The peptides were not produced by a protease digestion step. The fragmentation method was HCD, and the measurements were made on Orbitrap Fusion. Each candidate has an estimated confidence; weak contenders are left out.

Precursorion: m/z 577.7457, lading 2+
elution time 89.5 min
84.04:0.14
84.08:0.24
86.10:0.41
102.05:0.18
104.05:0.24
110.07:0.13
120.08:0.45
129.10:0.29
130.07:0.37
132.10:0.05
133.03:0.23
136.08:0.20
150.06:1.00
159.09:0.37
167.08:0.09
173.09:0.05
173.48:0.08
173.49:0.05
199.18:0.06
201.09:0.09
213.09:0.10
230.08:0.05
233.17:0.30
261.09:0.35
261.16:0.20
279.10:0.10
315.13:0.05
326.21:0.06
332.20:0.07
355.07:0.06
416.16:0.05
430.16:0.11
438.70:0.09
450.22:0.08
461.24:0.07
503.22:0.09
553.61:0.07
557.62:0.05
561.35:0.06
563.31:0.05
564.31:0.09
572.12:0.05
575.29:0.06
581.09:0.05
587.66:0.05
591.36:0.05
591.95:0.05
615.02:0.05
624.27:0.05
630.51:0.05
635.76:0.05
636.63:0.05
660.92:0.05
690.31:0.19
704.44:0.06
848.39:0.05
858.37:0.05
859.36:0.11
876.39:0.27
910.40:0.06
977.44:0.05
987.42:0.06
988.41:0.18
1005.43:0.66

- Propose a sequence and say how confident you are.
  1) FLAENDWEM: 99%

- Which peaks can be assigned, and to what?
  - y1, 150.06
- y2, 279.10
- b2, 261.16
- b3, 332.20
- b4, 461.24
- b5, 575.29
- b6, 690.31
- b7, 876.39
- b8, 1005.43
- y2-H2O, 261.09
- b7-H2O, 858.37
- b7-NH3, 859.36
- b8-H2O, 987.42
- b8-NH3, 988.41
- a2, 233.17
- a7, 848.39
- a8, 977.44
- int(AE-CO), 173.09
- int(AE), 201.09
- int(ND), 230.08
- int(AEN), 315.13
- int(NDW), 416.16
- int(AEND), 430.16
- E-H2O immonium, 84.04
- L/I immonium, 86.10
- E immonium, 102.05
- M immonium, 104.05
- F immonium, 120.08
- W immonium, 159.09